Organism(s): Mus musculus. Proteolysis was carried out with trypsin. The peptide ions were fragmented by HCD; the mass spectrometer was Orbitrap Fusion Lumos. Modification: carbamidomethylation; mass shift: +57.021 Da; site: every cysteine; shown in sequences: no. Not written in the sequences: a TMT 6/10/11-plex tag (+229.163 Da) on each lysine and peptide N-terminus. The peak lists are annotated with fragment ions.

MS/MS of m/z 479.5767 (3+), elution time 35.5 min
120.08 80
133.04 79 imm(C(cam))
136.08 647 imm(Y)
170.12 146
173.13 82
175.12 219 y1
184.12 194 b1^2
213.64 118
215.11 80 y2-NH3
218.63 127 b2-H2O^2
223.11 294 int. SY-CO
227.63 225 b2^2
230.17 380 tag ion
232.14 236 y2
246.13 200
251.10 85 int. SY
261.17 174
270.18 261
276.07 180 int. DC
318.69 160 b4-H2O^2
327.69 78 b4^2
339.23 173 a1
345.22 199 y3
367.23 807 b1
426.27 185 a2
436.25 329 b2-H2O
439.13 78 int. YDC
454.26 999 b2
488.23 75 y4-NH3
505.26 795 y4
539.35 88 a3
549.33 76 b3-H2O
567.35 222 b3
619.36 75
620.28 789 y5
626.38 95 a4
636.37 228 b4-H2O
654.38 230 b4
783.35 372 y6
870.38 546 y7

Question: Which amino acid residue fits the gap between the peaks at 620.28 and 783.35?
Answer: It works out to 163.07, which fits tyrosine (Y) (residue mass 163.06).

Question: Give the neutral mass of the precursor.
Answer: Take the m/z, subtract 1.00728, multiply what remains by 3, and you get 1435.708 Da.

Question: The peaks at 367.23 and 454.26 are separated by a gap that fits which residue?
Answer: They sit 87.03 apart, and that matches serine (S) (residue mass 87.03).

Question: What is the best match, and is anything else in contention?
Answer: HSLSYDCIGR, probability 99%

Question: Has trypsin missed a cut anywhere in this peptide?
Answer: None were missed.